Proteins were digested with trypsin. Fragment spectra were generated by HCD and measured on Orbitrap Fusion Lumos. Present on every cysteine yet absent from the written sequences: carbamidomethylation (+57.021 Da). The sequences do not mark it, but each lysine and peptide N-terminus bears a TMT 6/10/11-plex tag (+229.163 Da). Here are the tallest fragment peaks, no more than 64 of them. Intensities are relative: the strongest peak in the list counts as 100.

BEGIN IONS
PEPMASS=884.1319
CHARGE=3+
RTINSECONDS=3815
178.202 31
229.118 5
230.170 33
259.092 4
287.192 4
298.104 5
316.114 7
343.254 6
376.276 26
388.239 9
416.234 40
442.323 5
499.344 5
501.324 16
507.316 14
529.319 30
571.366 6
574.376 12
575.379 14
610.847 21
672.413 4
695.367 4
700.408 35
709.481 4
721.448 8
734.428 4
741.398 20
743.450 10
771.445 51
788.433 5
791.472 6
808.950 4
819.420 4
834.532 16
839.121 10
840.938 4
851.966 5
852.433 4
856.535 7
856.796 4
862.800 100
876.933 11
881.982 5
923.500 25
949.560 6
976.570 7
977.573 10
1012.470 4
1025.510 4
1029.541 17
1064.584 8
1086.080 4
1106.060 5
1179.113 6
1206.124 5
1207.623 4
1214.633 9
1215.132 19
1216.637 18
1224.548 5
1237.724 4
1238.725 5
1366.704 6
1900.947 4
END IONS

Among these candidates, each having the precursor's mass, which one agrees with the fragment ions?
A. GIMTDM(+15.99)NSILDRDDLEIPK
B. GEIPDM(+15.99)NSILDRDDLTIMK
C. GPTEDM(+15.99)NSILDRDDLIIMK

Candidate B. Matched b and y ions: 2 for A, 12 for B and 3 for C.

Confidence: firm, 99%
Peak identities: 376.28 -> y(1), 507.32 -> y(2), 721.45 -> y(4), 834.53 -> y(5), 949.56 -> y(6), 1064.58 -> y(7), 610.85 -> y(8)(2+), 881.98 -> y(13)(2+), 287.19 -> b(1), 416.23 -> b(2), 529.32 -> b(3), 741.40 -> b(5), 1025.51 -> b(8)-CH4SO, 1366.70 -> b(11)-CH4SO, 388.24 -> a(2), 501.32 -> a(3), 862.80 -> prec-CH4SO(3+), 230.17 -> cleaved tag